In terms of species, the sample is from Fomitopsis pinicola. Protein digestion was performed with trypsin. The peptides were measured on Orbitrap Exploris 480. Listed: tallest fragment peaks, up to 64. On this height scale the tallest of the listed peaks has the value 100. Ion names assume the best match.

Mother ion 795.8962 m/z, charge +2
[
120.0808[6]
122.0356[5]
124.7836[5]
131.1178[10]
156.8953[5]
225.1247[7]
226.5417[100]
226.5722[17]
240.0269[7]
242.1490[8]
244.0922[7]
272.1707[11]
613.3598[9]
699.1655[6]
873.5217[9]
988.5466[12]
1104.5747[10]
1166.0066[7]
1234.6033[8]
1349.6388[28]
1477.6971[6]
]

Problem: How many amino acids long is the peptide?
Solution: Number of residues: 13.

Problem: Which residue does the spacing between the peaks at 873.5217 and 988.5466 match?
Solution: The separation is 115.0249, consistent with aspartate (D) at residue mass 115.0269.

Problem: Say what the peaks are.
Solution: 1349.6388 (y11) | 988.5466 (y8) | 272.1707 (y2) | 613.3598 (y5) | 873.5217 (y7) | 242.1490 (b2) | 1234.6033 (y10) | 225.1247 (b2-17) | 1477.6971 (y12) | 120.0808 (immonium F)

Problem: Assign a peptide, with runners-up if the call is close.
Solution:
#1 IQDMDDFLEVIPR | confident

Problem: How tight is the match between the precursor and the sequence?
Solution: The calculated m/z is 795.8952, so the error is +1.2 ppm.